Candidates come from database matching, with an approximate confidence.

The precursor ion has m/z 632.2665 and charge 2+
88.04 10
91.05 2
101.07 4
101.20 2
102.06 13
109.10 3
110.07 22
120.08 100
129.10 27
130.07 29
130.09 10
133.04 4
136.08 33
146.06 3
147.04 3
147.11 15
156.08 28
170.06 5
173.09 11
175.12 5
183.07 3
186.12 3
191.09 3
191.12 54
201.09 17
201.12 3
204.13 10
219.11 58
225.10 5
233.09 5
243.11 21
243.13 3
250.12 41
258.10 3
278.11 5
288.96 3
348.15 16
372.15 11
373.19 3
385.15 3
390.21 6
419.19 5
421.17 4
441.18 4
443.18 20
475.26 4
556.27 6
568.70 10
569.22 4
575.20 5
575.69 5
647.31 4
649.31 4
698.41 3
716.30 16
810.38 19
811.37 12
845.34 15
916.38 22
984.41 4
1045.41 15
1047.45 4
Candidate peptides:
* FAEAEC[+57.0215]LAESH: 0.99
Molecular formula: C53H78N14O20S
Monoisotopic mass: 1262.5238 Da
Mass error: -4.2 ppm
Backbone bonds with an ion: 9 of 10
Protein match: Chromodomain-helicase-DNA-binding protein 3 (CHD3, Q12873)
Species: Homo sapiens
Residues whose order the peaks leave open: F1-A2
Explained peaks: {"y(1)": 156.08, "y(2)": 243.11, "y(3)": 372.15, "y(4)": 443.18, "y(5)": 556.27, "y(6)": 716.30, "y(7)": 845.34, "y(8)": 916.38, "y(9)": 1045.41, "b(2)": 219.11, "b(3)": 348.15, "b(4)": 419.19, "y(2)-H2O": 225.10, "a(2)": 191.12, "int(AE-CO)": 173.09, "int(AE-H2O)": 183.07, "int(AE)": 201.09, "Imm-E": 102.06, "Imm-H": 110.07, "Imm-F": 120.08, "Imm-C(cam)": 133.04}

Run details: Organism(s): Homo sapiens. Fragmentation = HCD.